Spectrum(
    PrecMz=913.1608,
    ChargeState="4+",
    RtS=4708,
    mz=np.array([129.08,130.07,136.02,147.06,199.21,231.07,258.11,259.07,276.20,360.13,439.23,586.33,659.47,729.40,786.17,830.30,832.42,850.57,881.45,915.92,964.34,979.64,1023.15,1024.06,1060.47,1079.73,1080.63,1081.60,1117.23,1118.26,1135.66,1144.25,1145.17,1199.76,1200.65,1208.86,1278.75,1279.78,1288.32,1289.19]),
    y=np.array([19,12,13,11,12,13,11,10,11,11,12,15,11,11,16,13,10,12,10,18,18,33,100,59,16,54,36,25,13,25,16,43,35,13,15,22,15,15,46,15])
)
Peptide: MNKTEDDELGTEELSEEELRQITEEDFYEK
Probability correct: 99%
Other candidates: none
Modified residues: none | Chemical formula: C153H237N37O64S | Precursor error: -0.2 ppm | Share of listed intensity explained: 52% | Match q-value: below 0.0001 | Taxon: Xenopus laevis | Residues the ladder does not order: M1-D6, D7-T11, R20-I22, T23-E24, E25-D26
Matched peaks: y16 2+ (1023.15) | y17 2+ (1079.73) | y18 2+ (1144.25) | y15 2+ (979.64) | y19 2+ (1208.86) | y1-H2O (129.08) | y12 2+ (786.17) | y8 (1060.47) | y4 (586.33) | y21-H2O 2+ (1278.75) | y19-H2O 2+ (1199.76) | y6 (830.30) | immonium Y (136.02) | y13 2+ (850.57) | y3 (439.23) | y1 (147.06) | y2 (276.20) | b6 2+ (360.13) | y2-H2O (258.11) | y11 2+ (729.40)

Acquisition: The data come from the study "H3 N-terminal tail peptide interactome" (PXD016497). The sample was sourced from Xenopus laevis. Sample details: material: egg extract; extract: biotinylated H3.3 N-terminal tail peptide pull-down, streptavidin beads. For digestion, trypsin was used. For these measurements the instrument was Orbitrap Fusion and fragmentation was done by HCD. Fragment m/z values are accurate only to about 0.5.